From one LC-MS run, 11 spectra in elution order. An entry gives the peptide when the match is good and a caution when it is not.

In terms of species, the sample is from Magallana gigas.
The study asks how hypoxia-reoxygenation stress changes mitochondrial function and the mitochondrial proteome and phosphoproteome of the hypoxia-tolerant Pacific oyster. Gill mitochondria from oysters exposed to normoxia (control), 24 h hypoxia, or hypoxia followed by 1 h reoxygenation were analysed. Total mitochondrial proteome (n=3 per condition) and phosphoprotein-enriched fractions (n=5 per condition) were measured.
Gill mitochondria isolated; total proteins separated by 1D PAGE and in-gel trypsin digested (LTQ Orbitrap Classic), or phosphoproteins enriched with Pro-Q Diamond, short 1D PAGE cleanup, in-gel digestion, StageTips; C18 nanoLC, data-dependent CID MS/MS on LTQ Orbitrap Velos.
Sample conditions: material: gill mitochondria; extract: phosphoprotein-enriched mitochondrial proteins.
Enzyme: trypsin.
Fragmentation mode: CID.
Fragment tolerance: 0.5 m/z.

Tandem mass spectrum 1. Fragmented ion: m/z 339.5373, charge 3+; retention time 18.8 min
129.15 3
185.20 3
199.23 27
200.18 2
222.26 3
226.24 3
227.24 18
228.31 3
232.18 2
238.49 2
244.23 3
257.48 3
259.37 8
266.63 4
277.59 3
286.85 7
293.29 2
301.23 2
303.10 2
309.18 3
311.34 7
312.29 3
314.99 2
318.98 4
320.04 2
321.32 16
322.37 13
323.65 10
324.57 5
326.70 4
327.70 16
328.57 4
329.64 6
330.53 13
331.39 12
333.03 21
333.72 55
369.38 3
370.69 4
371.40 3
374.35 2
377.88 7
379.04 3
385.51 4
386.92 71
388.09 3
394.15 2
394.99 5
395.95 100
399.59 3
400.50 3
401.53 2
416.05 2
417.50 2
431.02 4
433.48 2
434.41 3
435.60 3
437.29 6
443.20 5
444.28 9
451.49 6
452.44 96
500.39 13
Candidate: no reliable match

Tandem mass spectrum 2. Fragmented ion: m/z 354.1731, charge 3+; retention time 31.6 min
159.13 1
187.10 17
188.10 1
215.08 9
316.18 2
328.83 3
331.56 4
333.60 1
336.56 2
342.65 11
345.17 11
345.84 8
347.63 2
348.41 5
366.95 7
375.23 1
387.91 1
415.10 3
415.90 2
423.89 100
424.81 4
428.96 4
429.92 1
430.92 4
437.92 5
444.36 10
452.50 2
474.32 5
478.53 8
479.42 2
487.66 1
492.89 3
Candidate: DVNAHEFTK
P(correct): 0.90
Elemental formula: C46H69N13O16
Bonds covered: 2 of 8
Order not shown by the fragments: D1-V2, A4-K9
Identified fragments:
m/z 366.95: y6^2
m/z 423.89: y7^2
m/z 215.08: b2
m/z 187.10: a2

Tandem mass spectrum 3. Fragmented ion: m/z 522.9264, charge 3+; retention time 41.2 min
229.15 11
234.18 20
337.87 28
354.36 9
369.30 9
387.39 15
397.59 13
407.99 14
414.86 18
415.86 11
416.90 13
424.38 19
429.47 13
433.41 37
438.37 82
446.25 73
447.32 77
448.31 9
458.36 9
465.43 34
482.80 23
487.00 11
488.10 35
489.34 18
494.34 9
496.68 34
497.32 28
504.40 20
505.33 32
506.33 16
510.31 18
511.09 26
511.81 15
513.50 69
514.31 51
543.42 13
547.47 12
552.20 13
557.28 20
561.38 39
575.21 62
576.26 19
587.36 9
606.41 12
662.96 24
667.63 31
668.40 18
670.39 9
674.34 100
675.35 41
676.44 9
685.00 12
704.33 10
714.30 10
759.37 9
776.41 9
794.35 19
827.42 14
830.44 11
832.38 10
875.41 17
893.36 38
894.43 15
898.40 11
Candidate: TPLHEESVVEPDSK
P(correct): 0.99
Elemental formula: C67H107N17O26
Bonds covered: 7 of 13
Taxon: Magallana gigas
Order not shown by the fragments: T1-P2, L3-E6, P11-D12, S13-K14
Identified fragments:
m/z 234.18: y2
m/z 446.25: y4
m/z 575.21: y5
m/z 674.34: y6
m/z 337.87: y6^2
m/z 387.39: y7^2
m/z 685.00: y12^2
m/z 354.36: b6^2
m/z 794.35: b7
m/z 397.59: b7^2
m/z 893.36: b8
m/z 447.32: b8^2
m/z 496.68: b9^2
m/z 561.38: b10^2
m/z 667.63: b12^2
m/z 557.28: y5-H2O
m/z 875.41: b8-H2O
m/z 438.37: b8-H2O^2
m/z 576.26: y5 M+1
m/z 675.35: y6 M+1
m/z 894.43: b8 M+1

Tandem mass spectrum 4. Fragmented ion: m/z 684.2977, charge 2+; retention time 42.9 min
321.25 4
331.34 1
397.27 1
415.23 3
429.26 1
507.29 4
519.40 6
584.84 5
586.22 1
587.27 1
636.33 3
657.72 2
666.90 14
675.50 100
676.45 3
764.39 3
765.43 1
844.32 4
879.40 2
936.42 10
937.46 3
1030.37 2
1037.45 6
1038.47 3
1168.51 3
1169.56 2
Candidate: QAMTGDQEWSSK
P(correct): 0.99
Elemental formula: C56H86N16O22S
Bonds covered: 8 of 11
Order not shown by the fragments: Q1-A2, S10-K12
Identified fragments:
m/z 321.25: y3
m/z 507.29: y4
m/z 636.33: y5
m/z 764.39: y6
m/z 879.40: y7
m/z 936.42: y8
m/z 1037.45: y9
m/z 519.40: y9^2
m/z 1168.51: y10
m/z 584.84: y10^2
m/z 415.23: b4-NH3
m/z 586.22: b6-H2O
m/z 587.27: b6-NH3
m/z 844.32: b8-NH3
m/z 1030.37: b9-NH3
m/z 675.50: precursor-H2O^2
m/z 765.43: y6 M+1
m/z 937.46: y8 M+1
m/z 1038.47: y9 M+1
m/z 1169.56: y10 M+1

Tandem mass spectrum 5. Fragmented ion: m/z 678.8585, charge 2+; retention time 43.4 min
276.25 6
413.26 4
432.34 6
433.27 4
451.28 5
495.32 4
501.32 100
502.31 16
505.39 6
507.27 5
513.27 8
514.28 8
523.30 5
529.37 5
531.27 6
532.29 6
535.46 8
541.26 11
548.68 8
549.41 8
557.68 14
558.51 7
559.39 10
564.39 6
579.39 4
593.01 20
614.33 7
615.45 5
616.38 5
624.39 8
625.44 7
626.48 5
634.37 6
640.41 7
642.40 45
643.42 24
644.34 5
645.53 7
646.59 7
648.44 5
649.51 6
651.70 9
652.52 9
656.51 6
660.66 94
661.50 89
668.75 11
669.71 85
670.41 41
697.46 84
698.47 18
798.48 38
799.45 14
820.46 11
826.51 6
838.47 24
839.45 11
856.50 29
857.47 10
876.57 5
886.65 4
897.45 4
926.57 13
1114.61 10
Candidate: EISTQTPVPQTR
P(correct): 0.99
Elemental formula: C57H97N17O21
Bonds covered: 6 of 11
Order not shown by the fragments: E1-I2, S3-T4, P7-V8, P9-Q10, T11-R12
Identified fragments:
m/z 276.25: y2
m/z 501.32: y4
m/z 697.46: y6
m/z 798.48: y7
m/z 926.57: y8
m/z 1114.61: y10
m/z 559.39: b5
m/z 856.50: b8
m/z 413.26: b4-H2O
m/z 541.26: b5-H2O
m/z 642.40: b6-H2O
m/z 838.47: b8-H2O
m/z 531.27: a5
m/z 669.71: precursor-H2O^2
m/z 502.31: y4 M+1
m/z 643.42: b6-H2O M+1
m/z 698.47: y6 M+1
m/z 799.45: y7 M+1
m/z 857.47: b8 M+1

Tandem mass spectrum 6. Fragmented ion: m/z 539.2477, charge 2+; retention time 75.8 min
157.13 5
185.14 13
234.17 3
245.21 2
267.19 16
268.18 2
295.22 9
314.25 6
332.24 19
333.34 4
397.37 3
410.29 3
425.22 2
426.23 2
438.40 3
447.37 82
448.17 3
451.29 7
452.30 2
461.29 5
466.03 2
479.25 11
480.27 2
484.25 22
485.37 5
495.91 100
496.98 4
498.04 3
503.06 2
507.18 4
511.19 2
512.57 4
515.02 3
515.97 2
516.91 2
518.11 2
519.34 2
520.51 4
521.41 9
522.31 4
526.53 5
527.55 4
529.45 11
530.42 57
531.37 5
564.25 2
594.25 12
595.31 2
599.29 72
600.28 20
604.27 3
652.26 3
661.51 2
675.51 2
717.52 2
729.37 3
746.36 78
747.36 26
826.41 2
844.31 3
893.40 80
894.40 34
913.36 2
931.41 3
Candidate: SPFFDSYSK
P(correct): 0.99
Elemental formula: C51H68N10O16
Bonds covered: 8 of 8
Order not shown by the fragments: none
Identified fragments:
m/z 234.17: y2
m/z 397.37: y3
m/z 484.25: y4
m/z 599.29: y5
m/z 746.36: y6
m/z 893.40: y7
m/z 447.37: y7^2
m/z 495.91: y8^2
m/z 185.14: b2
m/z 332.24: b3
m/z 479.25: b4
m/z 594.25: b5
m/z 844.31: b7
m/z 931.41: b8
m/z 729.37: y6-NH3
m/z 314.25: b3-H2O
m/z 461.29: b4-H2O
m/z 826.41: b7-H2O
m/z 913.36: b8-H2O
m/z 157.13: a2
m/z 451.29: a4
m/z 530.42: precursor-H2O^2
m/z 480.27: b4 M+1
m/z 485.37: y4 M+1
m/z 595.31: b5 M+1
m/z 600.28: y5 M+1
m/z 747.36: y6 M+1
m/z 894.40: y7 M+1

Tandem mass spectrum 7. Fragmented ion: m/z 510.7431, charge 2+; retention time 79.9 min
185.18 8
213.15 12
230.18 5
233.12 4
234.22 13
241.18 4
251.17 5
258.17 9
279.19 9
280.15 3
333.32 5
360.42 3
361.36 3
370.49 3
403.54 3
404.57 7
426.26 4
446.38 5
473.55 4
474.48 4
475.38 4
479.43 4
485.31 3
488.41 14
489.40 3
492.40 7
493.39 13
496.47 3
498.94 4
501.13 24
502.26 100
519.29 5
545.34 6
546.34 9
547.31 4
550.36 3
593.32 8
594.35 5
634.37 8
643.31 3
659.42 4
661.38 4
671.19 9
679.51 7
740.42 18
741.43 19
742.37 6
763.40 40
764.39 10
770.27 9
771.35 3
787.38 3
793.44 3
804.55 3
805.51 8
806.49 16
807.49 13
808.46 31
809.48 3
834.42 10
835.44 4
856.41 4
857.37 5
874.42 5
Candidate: WAEDWVSK
P(correct): 0.99
Elemental formula: C48H65N11O14
Bonds covered: 7 of 7
Order not shown by the fragments: none
Identified fragments:
m/z 234.22: y2
m/z 333.32: y3
m/z 519.29: y4
m/z 634.37: y5
m/z 763.40: y6
m/z 834.42: y7
m/z 258.17: b2
m/z 787.38: b6
m/z 874.42: b7
m/z 856.41: b7-H2O
m/z 230.18: a2
m/z 764.39: y6 M+1
m/z 835.44: y7 M+1

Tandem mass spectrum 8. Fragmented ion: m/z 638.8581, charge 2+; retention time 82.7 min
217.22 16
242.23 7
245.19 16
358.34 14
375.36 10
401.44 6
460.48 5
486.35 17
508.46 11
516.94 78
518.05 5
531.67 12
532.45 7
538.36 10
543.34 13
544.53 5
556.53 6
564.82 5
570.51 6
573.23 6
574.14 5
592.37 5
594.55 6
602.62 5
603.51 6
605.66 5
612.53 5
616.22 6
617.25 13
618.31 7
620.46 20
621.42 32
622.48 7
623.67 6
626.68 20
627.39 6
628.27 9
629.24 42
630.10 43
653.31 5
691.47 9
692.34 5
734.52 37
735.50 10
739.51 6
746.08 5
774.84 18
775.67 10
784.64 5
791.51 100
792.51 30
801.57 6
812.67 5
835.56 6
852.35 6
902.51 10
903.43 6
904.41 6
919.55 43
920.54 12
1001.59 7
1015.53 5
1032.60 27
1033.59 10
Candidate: MILQGPVYVTR
P(correct): 0.99
Elemental formula: C58H97N15O15S
Bonds covered: 7 of 10
Order not shown by the fragments: M1-I2, P6-V7, T10-R11
Identified fragments:
m/z 375.36: y3
m/z 538.36: y4
m/z 734.52: y6
m/z 791.51: y7
m/z 919.55: y8
m/z 460.48: y8^2
m/z 1032.60: y9
m/z 516.94: y9^2
m/z 245.19: b2
m/z 358.34: b3
m/z 486.35: b4
m/z 543.34: b5
m/z 739.51: b7
m/z 902.51: b8
m/z 1001.59: b9
m/z 620.46: y5-NH3
m/z 1015.53: y9-NH3
m/z 217.22: a2
m/z 630.10: precursor-H2O^2
m/z 544.53: b5 M+1
m/z 735.50: y6 M+1
m/z 792.51: y7 M+1
m/z 903.43: b8 M+1
m/z 920.54: y8 M+1
m/z 1033.59: y9 M+1

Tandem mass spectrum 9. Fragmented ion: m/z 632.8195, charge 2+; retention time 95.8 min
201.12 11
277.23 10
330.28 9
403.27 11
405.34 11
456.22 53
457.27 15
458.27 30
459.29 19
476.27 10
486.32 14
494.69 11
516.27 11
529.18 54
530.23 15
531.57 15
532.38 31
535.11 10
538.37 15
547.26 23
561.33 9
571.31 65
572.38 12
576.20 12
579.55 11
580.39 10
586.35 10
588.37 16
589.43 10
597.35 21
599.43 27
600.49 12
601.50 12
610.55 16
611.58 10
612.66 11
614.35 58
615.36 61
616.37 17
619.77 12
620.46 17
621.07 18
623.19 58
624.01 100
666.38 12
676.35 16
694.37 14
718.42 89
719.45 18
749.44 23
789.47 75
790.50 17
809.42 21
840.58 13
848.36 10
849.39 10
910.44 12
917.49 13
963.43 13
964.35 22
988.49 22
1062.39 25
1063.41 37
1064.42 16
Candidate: EFAQAFDPALR
P(correct): 0.99
Elemental formula: C58H85N15O17
Bonds covered: 6 of 10
Order not shown by the fragments: E1-F2, P8-R11
Identified fragments:
m/z 456.22: y4
m/z 571.31: y5
m/z 718.42: y6
m/z 789.47: y7
m/z 917.49: y8
m/z 988.49: y9
m/z 476.27: b4
m/z 547.26: b5
m/z 694.37: b6
m/z 809.42: b7
m/z 458.27: b4-H2O
m/z 529.18: b5-H2O
m/z 676.35: b6-H2O
m/z 666.38: a6
m/z 277.23: b2 or y5-H2O^2
m/z 624.01: precursor-H2O^2
m/z 457.27: y4 M+1
m/z 572.38: y5 M+1
m/z 719.45: y6 M+1
m/z 790.50: y7 M+1

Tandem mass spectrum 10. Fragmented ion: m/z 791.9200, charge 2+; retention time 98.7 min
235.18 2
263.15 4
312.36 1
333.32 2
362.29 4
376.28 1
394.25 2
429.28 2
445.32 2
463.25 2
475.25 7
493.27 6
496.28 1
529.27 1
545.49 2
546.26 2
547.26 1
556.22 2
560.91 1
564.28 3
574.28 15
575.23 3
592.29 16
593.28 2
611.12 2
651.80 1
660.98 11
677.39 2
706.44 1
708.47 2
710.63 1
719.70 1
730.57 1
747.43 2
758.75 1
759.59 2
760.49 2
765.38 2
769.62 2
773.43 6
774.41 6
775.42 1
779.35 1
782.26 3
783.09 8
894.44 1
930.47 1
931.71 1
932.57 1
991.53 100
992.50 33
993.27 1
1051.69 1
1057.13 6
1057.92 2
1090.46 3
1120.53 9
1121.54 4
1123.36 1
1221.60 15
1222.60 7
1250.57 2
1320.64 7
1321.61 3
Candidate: YVVTEPGEYLVSVK
P(correct): 0.99
Elemental formula: C74H115N15O23
Bonds covered: 5 of 13
Order not shown by the fragments: Y1-V2, P6-E8, Y9-K14
Identified fragments:
m/z 708.47: y6
m/z 991.53: y9
m/z 1120.53: y10
m/z 1221.60: y11
m/z 1320.64: y12
m/z 660.98: y12^2
m/z 263.15: b2
m/z 362.29: b3
m/z 463.25: b4
m/z 592.29: b5
m/z 574.28: b5-H2O
m/z 235.18: a2
m/z 564.28: a5
m/z 783.09: precursor-H2O^2
m/z 593.28: b5 M+1
m/z 992.50: y9 M+1
m/z 1121.54: y10 M+1
m/z 1321.61: y12 M+1

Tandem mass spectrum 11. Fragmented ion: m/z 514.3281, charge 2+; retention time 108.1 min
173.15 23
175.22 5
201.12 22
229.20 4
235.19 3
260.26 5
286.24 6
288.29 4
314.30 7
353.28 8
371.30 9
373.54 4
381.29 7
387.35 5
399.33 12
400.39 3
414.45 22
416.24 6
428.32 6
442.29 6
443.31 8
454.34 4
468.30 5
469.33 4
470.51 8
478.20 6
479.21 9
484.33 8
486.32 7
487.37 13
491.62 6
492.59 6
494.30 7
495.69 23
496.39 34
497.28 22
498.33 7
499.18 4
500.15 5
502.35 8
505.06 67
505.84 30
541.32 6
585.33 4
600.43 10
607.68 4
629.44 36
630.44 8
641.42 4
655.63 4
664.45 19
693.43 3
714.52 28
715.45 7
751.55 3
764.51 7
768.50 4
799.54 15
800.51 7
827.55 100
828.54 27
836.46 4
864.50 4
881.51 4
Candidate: SILNINLLK
P(correct): 0.99
Elemental formula: C47H86N12O13
Bonds covered: 6 of 8
Order not shown by the fragments: S1-I2, N6-L7
Identified fragments:
m/z 260.26: y2
m/z 487.37: y4
m/z 600.43: y5
m/z 714.52: y6
m/z 827.55: y7
m/z 414.45: y7^2
m/z 201.12: b2
m/z 314.30: b3
m/z 428.32: b4
m/z 541.32: b5
m/z 768.50: b7
m/z 881.51: b8
m/z 751.55: b7-NH3
m/z 864.50: b8-NH3
m/z 173.15: a2
m/z 286.24: a3
m/z 505.06: precursor-H2O^2
m/z 715.45: y6 M+1
m/z 828.54: y7 M+1